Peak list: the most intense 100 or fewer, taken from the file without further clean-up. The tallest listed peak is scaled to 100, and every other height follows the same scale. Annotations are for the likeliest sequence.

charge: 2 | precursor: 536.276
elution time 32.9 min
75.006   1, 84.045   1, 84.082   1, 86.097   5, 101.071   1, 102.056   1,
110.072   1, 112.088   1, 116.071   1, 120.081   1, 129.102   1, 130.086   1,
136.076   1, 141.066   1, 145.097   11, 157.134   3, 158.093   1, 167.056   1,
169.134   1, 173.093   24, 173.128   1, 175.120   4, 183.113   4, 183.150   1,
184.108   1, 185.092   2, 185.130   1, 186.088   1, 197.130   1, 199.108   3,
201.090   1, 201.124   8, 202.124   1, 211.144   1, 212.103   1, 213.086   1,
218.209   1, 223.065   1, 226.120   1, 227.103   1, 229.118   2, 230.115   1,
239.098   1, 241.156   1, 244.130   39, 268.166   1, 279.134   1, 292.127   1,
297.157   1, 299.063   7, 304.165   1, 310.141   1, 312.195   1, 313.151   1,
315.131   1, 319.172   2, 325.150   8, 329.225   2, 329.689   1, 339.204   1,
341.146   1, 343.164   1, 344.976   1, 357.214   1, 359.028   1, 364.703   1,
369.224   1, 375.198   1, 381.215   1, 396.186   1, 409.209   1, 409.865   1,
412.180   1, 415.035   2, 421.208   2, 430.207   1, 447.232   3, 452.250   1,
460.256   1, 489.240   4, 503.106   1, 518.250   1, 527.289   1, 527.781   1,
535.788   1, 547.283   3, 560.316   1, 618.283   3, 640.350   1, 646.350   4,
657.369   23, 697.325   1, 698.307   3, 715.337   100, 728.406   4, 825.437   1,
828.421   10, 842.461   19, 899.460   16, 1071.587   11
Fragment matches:
| m/z | ion |
|---|---|
| 175.120 | y1 |
| 304.165 | y2 |
| 375.198 | y3 |
| 489.240 | y4 |
| 618.283 | y5 |
| 715.337 | y6 |
| 828.421 | y7 |
| 899.460 | y8 |
| 173.093 | b2 |
| 244.130 | b3 |
| 357.214 | b4 |
| 158.093 | y1-17 |
| 697.325 | y6-18 |
| 698.307 | y6-17 |
| 226.120 | b3-18 |
| 339.204 | b4-18 |
| 145.097 | a2 |
| 157.134 | internal AL-28 |
| 183.150 | internal LP-28 |
| 185.130 | internal AL |
| 186.088 | internal NA |
| 199.108 | internal PE-28 |
| 211.144 | internal LP |
| 227.103 | internal PE |
| 315.131 | internal ENA |
| 341.146 | internal PEN |
| 412.180 | internal PENA |
| 84.045 | E-18 immonium |
| 86.097 | L/I immonium |
| 102.056 | E immonium |
| 112.088 | R-17 immonium |
Sequence: TAALPENAER - firm, 99%
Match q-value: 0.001
Protein's organism: Homo sapiens
Residues whose order the peaks leave open: T1-A2
Likely also present: EVNAPIQGSR/2 at m/z 535.78, with b2 229.118, y3 319.172, b3 343.164, y4 447.232, y5 560.316, y6 657.369, y7 728.406

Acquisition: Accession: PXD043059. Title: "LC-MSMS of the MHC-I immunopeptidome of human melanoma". Taxon: Homo sapiens. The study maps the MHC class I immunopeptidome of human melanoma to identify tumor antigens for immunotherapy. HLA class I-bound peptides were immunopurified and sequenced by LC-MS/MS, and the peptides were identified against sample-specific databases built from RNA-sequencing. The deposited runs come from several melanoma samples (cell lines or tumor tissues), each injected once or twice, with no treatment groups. Experimental condition: extract: MHC class I immunoprecipitated peptides. Protease digestion: not performed. Data were collected on orbitrap.